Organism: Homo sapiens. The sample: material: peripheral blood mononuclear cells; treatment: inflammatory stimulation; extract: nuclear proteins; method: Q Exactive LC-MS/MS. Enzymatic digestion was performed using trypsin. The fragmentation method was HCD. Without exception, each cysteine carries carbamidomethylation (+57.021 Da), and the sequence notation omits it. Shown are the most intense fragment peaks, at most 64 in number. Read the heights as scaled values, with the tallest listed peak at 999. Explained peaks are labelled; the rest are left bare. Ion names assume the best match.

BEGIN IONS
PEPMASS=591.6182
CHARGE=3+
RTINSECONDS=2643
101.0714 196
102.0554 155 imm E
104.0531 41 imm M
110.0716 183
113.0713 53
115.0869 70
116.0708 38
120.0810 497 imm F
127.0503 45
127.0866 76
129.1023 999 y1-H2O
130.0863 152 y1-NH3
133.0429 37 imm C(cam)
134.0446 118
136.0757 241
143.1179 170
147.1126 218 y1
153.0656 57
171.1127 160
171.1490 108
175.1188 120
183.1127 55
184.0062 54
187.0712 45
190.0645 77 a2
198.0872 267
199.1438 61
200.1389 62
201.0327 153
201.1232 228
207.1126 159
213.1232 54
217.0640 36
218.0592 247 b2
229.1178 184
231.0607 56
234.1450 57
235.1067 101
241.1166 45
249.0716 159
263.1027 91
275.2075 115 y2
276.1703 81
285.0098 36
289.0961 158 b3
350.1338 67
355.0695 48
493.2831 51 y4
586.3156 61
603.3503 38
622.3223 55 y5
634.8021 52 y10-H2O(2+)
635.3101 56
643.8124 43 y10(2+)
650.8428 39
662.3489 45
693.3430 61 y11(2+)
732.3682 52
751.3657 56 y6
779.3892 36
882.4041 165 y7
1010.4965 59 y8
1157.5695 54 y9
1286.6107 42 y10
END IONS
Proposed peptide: GCAVVEFKMEESMKK
Reliability: confident
Modifications: only the fixed ones
Elemental formula: C75H125N19O24S3
Calculated monoisotopic mass: 1771.8307 Da
Cleavages seen: 12 of 14
Source protein: Heterogeneous nuclear ribonucleoprotein M (HNRNPM, P52272)
Location: 113-127
Residues whose order the peaks leave open: G1-C2, S12-M13